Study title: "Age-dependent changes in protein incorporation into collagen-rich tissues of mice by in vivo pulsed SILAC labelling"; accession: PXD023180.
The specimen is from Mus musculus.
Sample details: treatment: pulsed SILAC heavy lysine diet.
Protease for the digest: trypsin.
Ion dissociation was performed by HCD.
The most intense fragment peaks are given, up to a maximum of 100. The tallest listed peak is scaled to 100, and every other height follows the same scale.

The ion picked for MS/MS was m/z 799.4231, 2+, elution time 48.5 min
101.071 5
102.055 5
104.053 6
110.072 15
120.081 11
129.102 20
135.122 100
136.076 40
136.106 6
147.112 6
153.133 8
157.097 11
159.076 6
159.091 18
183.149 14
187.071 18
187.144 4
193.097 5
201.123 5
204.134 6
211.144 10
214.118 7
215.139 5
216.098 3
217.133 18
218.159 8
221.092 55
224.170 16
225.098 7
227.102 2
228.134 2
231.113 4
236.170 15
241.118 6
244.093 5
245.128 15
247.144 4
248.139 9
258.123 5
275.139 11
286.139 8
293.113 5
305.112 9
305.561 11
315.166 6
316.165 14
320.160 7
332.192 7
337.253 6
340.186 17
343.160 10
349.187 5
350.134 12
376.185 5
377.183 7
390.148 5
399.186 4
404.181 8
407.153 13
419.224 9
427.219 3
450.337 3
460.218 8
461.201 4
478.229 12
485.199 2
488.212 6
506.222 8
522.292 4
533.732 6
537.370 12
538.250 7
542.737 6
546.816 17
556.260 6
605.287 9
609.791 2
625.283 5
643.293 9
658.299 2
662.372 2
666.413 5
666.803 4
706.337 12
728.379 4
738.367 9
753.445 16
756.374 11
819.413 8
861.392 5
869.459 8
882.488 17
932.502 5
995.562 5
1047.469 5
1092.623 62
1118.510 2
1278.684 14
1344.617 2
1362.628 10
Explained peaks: y1 = 153.13 | y2 = 224.17 | y3 = 337.25 | y4 = 450.34 | y5 = 537.37 | y6 = 666.41 | y7 = 753.45 | y8 = 882.49 | y9 = 995.56 | y10 = 1092.62 | y10^2+ = 546.82 | y12 = 1278.68 | b2 = 221.09 | b3 = 320.16 | b4 = 377.18 | b5 = 506.22 | y1-H2O = 135.12 | y1-NH3 = 136.11 | b5-H2O = 488.21 | a2 = 193.10 | a4 = 349.19 | a5 = 478.23 | int. GVG = 214.12 | int. VGE = 286.14 | int. EPL = 340.19 | int. GVGE = 343.16 | int. PLES = 427.22 | int. PLESE = 556.26 | int. PLESES = 643.29 | immonium E = 102.06 | immonium Y = 136.08
Possible peptides:
#1 YGVGEPLESESLIAK[Label:13C(6)] | 0.99
Monoisotopic mass: 1596.8342 Da | Mass error: -1.6 ppm | Share of listed intensity explained: 48% | Bond coverage: 13 of 14 | Protein match: Titin (Ttn, A2ASS6) | Taxon: Mus musculus | Measured neutral mass: 1596.832 Da | Order not fixed by the main ion series: Y1-G2